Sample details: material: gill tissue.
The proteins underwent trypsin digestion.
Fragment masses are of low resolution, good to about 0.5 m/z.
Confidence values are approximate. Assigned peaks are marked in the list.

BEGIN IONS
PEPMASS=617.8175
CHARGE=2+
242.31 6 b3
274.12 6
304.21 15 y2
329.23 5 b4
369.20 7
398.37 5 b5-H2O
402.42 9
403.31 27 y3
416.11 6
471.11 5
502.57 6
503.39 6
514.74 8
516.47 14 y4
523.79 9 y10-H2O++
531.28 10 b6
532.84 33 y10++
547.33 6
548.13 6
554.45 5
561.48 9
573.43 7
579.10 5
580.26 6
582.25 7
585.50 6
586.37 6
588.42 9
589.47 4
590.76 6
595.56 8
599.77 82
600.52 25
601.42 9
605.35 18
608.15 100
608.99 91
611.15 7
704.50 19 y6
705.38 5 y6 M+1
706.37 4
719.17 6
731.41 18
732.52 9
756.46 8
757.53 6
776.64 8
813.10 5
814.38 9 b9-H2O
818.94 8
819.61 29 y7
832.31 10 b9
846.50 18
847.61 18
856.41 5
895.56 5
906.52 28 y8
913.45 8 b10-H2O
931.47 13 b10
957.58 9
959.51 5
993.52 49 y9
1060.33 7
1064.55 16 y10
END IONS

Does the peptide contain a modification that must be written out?
No, none.

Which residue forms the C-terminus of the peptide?
Arginine, symbol R.

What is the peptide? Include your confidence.
GLASSDSTLVER
Probability correct: 0.99